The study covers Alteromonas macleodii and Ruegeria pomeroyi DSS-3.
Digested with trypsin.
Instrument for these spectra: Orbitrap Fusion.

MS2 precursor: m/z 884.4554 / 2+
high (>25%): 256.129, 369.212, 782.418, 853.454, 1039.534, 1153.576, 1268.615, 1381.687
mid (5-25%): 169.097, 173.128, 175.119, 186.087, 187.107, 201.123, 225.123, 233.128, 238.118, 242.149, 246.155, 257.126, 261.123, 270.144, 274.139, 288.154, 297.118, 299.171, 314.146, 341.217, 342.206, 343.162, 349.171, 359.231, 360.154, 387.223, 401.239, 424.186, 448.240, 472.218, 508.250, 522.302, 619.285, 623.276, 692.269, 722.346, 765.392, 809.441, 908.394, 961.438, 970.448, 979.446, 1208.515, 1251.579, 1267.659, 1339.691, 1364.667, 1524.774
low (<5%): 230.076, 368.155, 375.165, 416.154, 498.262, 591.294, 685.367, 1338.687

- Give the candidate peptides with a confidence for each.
  VSSIIDNWAPYYIAR
How sure: firm

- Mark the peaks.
  y_1 = 175.119, y_2 = 246.155, y_4 = 522.302, y_5 = 685.367, y_6 = 782.418, y_7 = 853.454, y_8 = 1039.534, y_9 = 1153.576, y_11 = 1381.687, b_2 = 187.107, b_3 = 274.139, b_4 = 387.223, y_6-NH3 = 765.392, y_10-NH3 = 1251.579, y_11-NH3 = 1364.667, b_2-H2O = 169.097, b_3-H2O = 256.129, b_4-H2O = 369.212, a_4 = 359.231, int SI-CO = 173.128, int SI = 201.123, int DN = 230.076, int PY-CO = 233.128, int PY = 261.123, int SSI-H2O = 270.144, int SSI = 288.154, int IDN = 343.162, int SSII = 401.239, int DNW = 416.154, int PYY = 424.186
Probable co-eluting peptide: MGTEGAYPPYNFINDAGEVDGFER/3 at m/z 883.72, with y_4 = 508.250, y_5 = 623.276, y_6 = 722.346, y_9 = 979.446, y_11 = 1208.515